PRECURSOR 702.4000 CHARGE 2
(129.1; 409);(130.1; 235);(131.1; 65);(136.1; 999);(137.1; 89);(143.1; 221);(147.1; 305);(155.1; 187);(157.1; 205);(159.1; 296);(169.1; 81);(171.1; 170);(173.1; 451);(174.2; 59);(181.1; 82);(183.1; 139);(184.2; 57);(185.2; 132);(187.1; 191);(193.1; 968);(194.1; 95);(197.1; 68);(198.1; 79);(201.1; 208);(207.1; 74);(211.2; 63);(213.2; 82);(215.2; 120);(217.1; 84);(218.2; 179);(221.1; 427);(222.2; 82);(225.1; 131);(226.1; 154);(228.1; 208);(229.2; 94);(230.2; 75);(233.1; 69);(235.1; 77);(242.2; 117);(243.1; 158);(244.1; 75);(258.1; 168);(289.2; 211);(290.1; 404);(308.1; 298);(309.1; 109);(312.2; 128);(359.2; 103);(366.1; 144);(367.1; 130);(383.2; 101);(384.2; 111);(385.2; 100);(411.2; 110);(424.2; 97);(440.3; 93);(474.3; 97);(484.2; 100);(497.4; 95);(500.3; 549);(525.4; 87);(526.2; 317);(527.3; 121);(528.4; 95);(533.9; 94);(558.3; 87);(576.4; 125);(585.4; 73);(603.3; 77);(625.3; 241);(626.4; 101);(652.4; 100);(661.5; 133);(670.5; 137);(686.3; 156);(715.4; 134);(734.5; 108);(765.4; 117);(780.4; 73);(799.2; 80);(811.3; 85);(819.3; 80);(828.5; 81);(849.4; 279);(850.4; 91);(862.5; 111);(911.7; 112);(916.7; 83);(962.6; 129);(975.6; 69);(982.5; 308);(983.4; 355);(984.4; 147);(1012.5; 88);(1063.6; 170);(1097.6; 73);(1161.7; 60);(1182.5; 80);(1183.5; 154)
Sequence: QNSVLQM[Oxidation]LTLLK
Certainty: 0.90
Formula: C61H110N16O19S; Mass error: +0.0 ppm; Cleavages seen: 6 of 11; Stretches of unproven order: Q1-N2, S3-V4, M7-L8, T9-L11
Ions assigned: y1-18 = 129.1, y1 = 147.1, b2 = 243.1, b2-17 = 226.1, b6 = 670.5, b2-18 = 225.1, b3-18 = 312.2, a2 = 215.2, y2-18 = 242.2, y7 = 862.5, b4-18 = 411.2, y6 = 734.5, b6-18 = 652.4, y4 = 474.3, b5-17 = 525.4, b7-18 = 799.2, y8 = 975.6, y10 = 1161.7

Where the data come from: Sample: Mycolicibacterium smegmatis. The protease here was trypsin. Acquisition was done on Orbitrap Fusion. Fragment m/z values are accurate only to about 0.5.